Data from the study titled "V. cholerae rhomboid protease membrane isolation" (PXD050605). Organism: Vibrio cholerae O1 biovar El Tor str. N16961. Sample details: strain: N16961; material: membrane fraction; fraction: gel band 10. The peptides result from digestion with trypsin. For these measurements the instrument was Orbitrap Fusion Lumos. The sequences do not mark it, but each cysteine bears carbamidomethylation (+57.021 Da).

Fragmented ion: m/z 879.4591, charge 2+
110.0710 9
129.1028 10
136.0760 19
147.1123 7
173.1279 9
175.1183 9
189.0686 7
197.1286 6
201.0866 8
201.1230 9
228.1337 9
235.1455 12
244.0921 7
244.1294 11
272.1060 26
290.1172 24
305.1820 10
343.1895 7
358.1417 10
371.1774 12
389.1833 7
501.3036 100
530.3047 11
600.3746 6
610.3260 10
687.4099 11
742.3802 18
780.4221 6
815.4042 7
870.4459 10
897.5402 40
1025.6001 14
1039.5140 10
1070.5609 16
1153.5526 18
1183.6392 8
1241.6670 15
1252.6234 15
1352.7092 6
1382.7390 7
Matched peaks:
ion	m/z
y1	147.1123
y3	305.1820
y5	501.3036
y6	600.3746
y7	687.4099
y9	897.5402
y11	1025.6001
y13	1241.6670
b2	189.0686
b3	290.1172
b4	389.1833
y1-H2O	129.1028
y14-NH3	1352.7092
b3-H2O	272.1060
b4-H2O	371.1774
parent-H2O(2+)	870.4459
int(TV-CO)	173.1279
int(VP)	197.1286
int(TV)	201.1230
int(VQ)	228.1337
int(QN[Deamidated])	244.0921
Likeliest peptide: GMTVQN[Deamidated]TGAPISVPVGTK, 98%
Modifications: deamidation on N6
Formula: C75H128N20O26S
Error: +0.4 ppm
Intensity explained: 62%
Bonds covered: 11 of 17
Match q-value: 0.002
Protein match: ATP synthase subunit beta (atpD, Q9KNH5)
Neutral mass: 1756.904 Da